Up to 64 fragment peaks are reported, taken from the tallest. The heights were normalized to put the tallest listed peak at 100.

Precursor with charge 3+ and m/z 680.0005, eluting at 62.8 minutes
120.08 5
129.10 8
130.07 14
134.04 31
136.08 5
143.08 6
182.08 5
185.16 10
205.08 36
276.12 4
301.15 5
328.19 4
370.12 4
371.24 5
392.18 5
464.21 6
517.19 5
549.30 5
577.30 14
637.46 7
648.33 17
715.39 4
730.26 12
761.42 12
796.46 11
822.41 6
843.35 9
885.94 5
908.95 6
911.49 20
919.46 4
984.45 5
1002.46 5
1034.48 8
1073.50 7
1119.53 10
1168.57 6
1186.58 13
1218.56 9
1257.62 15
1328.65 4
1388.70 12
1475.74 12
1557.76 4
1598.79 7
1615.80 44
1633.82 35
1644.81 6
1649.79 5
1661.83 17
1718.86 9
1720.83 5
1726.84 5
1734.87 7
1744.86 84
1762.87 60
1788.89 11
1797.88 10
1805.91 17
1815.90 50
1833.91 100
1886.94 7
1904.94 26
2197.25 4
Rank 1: GKDYIALNEDLRSWTAAD, probability 50%; else GKDYLALNEDLRSWTAAD, probability 50%
Measured neutral mass: 2036.980 Da
Fragment matches, assuming the first: {"134.04": "y1", "136.08": "Y immonium", "143.08": "int AA", "205.08": "y2", "276.12": "y3", "301.15": "b3", "392.18": "int DYI", "464.21": "b4", "549.30": "a5", "577.30": "b5", "648.33": "b6", "761.42": "b7", "822.41": "b14-H2O++", "908.95": "b16-NH3++", "919.46": "y8", "1034.48": "y9", "1119.53": "b10", "1388.70": "b12", "1475.74": "b13", "1633.82": "a14", "1644.81": "b14-NH3", "1661.83": "b14", "1720.83": "y15-NH3", "1734.87": "a15", "1744.86": "b15-H2O", "1762.87": "b15", "1805.91": "a16", "1815.90": "b16-H2O", "1833.91": "b16", "1886.94": "b17-H2O", "1904.94": "b17"}

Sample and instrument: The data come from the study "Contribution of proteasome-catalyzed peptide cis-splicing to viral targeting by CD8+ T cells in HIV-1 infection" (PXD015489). The sample is from Homo sapiens. Experimental condition: strain: C8166; material: T cell line cells; treatment: uninfected; extract: HLA class I-bound peptides (W6/32 immunoprecipitation). Protease digestion: not performed. The spectra were recorded on Orbitrap Fusion Lumos.